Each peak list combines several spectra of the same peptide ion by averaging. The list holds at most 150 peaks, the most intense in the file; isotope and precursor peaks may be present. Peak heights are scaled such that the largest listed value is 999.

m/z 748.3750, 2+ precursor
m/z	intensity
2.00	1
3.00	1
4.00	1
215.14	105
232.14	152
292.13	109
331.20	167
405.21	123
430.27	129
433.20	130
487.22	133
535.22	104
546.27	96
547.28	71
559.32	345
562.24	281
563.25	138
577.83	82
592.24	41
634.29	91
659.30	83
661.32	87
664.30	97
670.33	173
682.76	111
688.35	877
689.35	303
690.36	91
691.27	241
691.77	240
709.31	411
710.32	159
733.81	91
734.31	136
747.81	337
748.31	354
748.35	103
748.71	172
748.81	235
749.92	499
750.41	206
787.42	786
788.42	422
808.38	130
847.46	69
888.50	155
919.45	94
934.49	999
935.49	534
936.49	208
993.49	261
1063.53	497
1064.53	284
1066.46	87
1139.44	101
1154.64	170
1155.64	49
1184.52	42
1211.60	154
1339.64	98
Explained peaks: y2 232.14; y3 331.20; y4 430.27; y5 559.32; y6 688.35; y7 787.42; y8 934.49; y9 1063.53; y11 1339.64; y11^2+ 670.33; b4 433.20; b5 562.24; b6 709.31; b7 808.38; b9 1066.46; y11-18^2+ 661.32; a4 405.21; b5 isotope 563.25; y6 isotope 689.35; y6 2nd isotope 690.36; b6 isotope 710.32; y7 isotope 788.42; y8 isotope 935.49; y8 2nd isotope 936.49; y9 isotope 1064.53
Peptide matches:
1. GVEFEFVEEVVGR (prob. 0.99)
Modified residues: none; Monoisotopic mass: 1494.7355 Da; Bond coverage: 9 of 12

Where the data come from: Taxon: Zea mays. MS2 fragmentation method: CID.